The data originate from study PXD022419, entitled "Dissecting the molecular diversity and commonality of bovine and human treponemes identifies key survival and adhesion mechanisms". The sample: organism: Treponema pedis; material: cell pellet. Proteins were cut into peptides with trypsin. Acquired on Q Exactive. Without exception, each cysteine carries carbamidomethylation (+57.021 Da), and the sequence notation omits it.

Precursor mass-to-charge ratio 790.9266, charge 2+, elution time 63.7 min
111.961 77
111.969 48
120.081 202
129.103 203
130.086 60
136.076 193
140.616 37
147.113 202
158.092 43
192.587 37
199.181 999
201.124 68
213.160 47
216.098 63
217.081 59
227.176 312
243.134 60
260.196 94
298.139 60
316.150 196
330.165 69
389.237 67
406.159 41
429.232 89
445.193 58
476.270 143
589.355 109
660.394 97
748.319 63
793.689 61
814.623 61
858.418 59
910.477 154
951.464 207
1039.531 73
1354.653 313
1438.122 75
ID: IISDLESYALSELK (confidence 0.99)
PTMs: none
Chemical formula: C71H117N15O25
Error: +2.6 ppm
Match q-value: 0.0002
Protein match: Cysteine desulfurase (TPE_0457, S5ZY64)
Location: 295-308
Fragment annotation:
- y1, 147.11
- y2, 260.20
- y3, 389.24
- y4, 476.27
- y5, 589.36
- y6, 660.39
- y8, 910.48
- y9, 1039.53
- y12, 1354.65
- b2, 227.18
- b4, 429.23
- y1-H2O, 129.10
- y1-NH3, 130.09
- a2, 199.18
- int. IS, 201.12
- int. ES, 217.08
- int. LE, 243.13
- int. ISD-H2O, 298.14
- int. ISD, 316.15
- int. LES, 330.17
- int. SDLE, 445.19
- immonium Y, 136.08